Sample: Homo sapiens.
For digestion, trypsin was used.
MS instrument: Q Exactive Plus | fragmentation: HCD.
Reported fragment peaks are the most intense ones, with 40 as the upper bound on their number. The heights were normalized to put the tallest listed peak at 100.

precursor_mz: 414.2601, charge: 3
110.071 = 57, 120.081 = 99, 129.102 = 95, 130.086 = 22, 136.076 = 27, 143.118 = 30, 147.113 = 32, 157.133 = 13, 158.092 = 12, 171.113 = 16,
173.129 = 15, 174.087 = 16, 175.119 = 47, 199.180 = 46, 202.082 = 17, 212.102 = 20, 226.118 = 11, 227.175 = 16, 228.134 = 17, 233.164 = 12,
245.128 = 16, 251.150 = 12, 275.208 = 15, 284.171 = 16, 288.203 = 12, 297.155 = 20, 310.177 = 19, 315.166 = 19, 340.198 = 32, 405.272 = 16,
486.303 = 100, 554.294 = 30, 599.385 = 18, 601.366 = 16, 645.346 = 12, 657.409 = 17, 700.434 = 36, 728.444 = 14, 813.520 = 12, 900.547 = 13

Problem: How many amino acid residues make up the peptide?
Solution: The peptide is 11 residues long.

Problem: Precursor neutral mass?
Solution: 1239.758 Da, found by subtracting 1.00728 from the m/z and multiplying the difference by 3.

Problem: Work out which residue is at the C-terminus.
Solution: K, lysine.

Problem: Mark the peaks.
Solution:
486.30  y4
129.10  y1-H2O
199.18  a2
700.43  y6
147.11  y1
340.20  int(PNK)
130.09  y1-NH3
297.16  int(LNS-H2O)
315.17  int(LNS)
599.39  y5
227.18  b2
275.21  y2
900.55  y8
813.52  y7

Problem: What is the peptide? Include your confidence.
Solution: ILNSLTLPNKK (confidence 0.99)

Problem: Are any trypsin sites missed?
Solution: No cut occurred after K10, so the count is 1.

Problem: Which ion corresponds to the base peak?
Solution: m/z: 486.303 | Ion: y4 | Description: the last 4 residues (PNKK), charge 1+